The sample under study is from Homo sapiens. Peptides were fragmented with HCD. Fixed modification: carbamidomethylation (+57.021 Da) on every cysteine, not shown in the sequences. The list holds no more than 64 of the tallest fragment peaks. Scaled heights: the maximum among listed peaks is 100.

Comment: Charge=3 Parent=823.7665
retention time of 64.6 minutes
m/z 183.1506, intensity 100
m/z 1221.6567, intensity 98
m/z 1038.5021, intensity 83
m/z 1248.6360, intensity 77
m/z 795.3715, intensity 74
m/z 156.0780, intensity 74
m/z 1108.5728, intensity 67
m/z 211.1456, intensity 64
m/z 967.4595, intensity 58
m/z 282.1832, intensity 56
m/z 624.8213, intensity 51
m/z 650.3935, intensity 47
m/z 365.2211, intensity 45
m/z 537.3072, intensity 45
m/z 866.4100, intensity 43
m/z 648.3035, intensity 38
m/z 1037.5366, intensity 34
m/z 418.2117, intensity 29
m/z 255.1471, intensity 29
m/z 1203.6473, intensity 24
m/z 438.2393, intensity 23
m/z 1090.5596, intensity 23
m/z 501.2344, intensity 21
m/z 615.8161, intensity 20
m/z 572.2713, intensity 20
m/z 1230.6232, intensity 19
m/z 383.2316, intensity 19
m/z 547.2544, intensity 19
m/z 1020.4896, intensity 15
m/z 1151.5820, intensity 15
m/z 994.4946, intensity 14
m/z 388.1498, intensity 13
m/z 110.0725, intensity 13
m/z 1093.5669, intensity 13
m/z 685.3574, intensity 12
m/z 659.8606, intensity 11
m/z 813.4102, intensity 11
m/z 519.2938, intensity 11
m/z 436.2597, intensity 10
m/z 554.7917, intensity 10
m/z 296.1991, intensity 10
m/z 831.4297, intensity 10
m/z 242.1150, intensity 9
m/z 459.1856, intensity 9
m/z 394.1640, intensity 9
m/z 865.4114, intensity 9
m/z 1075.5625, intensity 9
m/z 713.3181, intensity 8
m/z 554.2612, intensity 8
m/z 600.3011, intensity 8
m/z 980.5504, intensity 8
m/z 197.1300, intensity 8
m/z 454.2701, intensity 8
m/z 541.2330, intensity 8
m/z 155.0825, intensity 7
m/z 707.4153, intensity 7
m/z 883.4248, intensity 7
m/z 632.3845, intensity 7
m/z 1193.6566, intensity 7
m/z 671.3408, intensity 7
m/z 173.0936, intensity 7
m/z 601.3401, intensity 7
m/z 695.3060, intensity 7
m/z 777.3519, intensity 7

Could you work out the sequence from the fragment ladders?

Precursor: m/z 823.7665; charge: 3+; neutral mass: 2468.278 Da.

With water plus a proton (19.018) as the starting point, the y ladder from the C-terminus reads:
y1 156.0780: +137.0602 = H
y2 255.1471: +99.0691 = V
y3 418.2117: +163.0646 = Y
y4 547.2544: +129.0427 = E
y5 648.3035: +101.0491 = T
y6 795.3715: +147.0680 = F
y7 866.4100: +71.0385 = A
y8 967.4595: +101.0495 = T
y9 1038.5021: +71.0426 = A
y10 1151.5820: +113.0799 = L/I
y11 1248.6360: +97.0540 = P
Remaining mass between the last y ion and MH+: 1220.65 = an unread stretch

b ions, from the N-terminus, starting at a proton (1.007):
b2 155.0825: +154.0752 = a gap that could be G + P
b3 242.1150: +87.0325 = S
b5 438.2393: +196.1243 = a gap that could be P + V
b6 537.3072: +99.0679 = V
b7 650.3935: +113.0863 = L/I
b8 707.4153: +57.0218 = G
b ion 1037.5366: +330.1213 = an unread stretch
b ion 1108.5728: +71.0362 = A
b ion 1221.6567: +113.0839 = L/I

That gives {154.0752}S{196.1243}VLG{330.1213}ALPLATAFTEYVH; these steps do not settle the rest. L stands for leucine or isoleucine, which have the same mass.

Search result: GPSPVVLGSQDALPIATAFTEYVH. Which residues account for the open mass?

GP weighs 154.074, for the gap of 154.0752.
PV weighs 196.121, for the gap of 196.1243.
SQD weighs 330.118, for the gap of 330.1213.
Peptide mass: 2468.259 Da (calculated).

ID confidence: near certain, 99%
Marked peaks: {"183.1506": "LP-CO internal", "1221.6567": "b13", "1038.5021": "y9", "1248.6360": "y11", "795.3715": "y6", "156.0780": "y1", "1108.5728": "b12", "211.1456": "LP internal", "967.4595": "y8", "282.1832": "ALP internal", "624.8213": "y11^2", "650.3935": "b7", "537.3072": "b6", "866.4100": "y7", "648.3035": "y5", "1037.5366": "b11", "418.2117": "y3", "255.1471": "y2", "1203.6473": "b13-H2O", "438.2393": "b5", "1090.5596": "b12-H2O", "615.8161": "y11-H2O^2", "1230.6232": "y11-H2O", "383.2316": "SPVV internal", "547.2544": "y4", "1151.5820": "y10", "388.1498": "GSQD internal", "110.0725": "immonium H", "519.2938": "b6-H2O", "296.1991": "PVV internal", "242.1150": "b3", "394.1640": "TEY internal", "197.1300": "PV internal", "454.2701": "PIATA internal", "541.2330": "FTEY internal", "155.0825": "b2", "707.4153": "b8", "632.3845": "b7-H2O", "1193.6566": "a13", "173.0936": "AT internal", "601.3401": "PIATAF internal"}